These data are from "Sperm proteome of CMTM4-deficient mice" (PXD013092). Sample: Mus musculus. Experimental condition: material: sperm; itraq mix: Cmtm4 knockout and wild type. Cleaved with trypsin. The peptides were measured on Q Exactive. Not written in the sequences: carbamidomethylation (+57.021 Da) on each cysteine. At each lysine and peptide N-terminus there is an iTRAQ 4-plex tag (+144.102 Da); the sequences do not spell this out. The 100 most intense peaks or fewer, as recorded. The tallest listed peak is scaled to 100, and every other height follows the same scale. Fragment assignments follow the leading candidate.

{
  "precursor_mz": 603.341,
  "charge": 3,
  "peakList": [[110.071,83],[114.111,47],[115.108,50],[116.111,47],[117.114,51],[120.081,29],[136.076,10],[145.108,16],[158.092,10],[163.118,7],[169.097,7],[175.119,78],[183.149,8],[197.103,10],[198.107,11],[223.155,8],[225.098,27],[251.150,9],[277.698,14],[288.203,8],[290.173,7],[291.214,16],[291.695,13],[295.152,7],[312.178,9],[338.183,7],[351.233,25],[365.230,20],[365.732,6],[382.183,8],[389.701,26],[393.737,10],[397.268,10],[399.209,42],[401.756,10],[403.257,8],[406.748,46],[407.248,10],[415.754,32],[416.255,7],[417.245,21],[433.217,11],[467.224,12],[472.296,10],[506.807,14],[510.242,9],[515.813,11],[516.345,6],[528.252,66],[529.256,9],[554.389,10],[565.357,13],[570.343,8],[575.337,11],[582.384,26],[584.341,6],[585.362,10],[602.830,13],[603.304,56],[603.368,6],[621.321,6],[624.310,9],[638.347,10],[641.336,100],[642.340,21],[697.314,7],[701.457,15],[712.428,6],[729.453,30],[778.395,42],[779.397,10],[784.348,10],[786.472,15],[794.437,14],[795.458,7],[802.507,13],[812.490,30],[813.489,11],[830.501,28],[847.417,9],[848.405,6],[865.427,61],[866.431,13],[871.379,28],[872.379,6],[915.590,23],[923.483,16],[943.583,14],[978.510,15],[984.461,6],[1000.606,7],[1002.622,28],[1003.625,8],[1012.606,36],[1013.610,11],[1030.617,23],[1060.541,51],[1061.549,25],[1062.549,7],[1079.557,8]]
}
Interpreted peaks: y1 +R 175.119; y2 +H 312.178; y3 +S 399.209; y4 +E 528.252; y5 +L 641.336; y6 +H 778.395; y6(2+) 389.701; y7 +S 865.427; y7(2+) 433.217; y8 +L 978.510; y9 +T 1079.557; b4 582.384; b4(2+) 291.695; b5 +F 729.453; b5(2+) 365.230; b6 +T 830.501; b6(2+) 415.754; b7 +L 943.583; b7(2+) 472.296; b8 +S 1030.617; b8(2+) 515.813; b9(2+) +H 584.341; y1-NH3 158.092; y2-NH3 295.152; y3-NH3 382.183; y4-H2O 510.242; y5-NH3 624.310; y7-H2O 847.417; y7-NH3 848.405; b2-NH3 397.268; b4-NH3 565.357; b5-NH3 712.428; b6-H2O 812.490; b6-H2O(2+) 406.748; b8-H2O 1012.606; b8-H2O(2+) 506.807; b9-H2O(2+) 575.337; a4 554.389; a5 701.457; a6 802.507; a7 915.590; a8 1002.622; int(PA) 169.097; int(SH-CO) 197.103; int(HL-CO) 223.155; int(SH) 225.098; int(HL) 251.150; int(LSH) 338.183; int(SHLE) 467.224; Imm-H 110.071; Imm-F 120.081; tag ion 145.108; reporter ion 114.111; reporter ion 115.108; reporter ion 116.111; reporter ion 117.114; b5(2+) isotope 365.732; b6-H2O(2+) isotope 407.248; b6(2+) isotope 416.255; y4 isotope 529.256; y5 isotope 642.340; y6 isotope 779.397; b6-H2O isotope 813.489; y7 isotope 866.431; a8 isotope 1003.625; b8-H2O isotope 1013.610
Interpretation: RLPAFTLSHLESHR
Reliability: very strong
Modifications: only the fixed ones
Organism: Mus musculus
Neutral mass: 1807.001 Da
Residues whose order the peaks leave open: R1-A4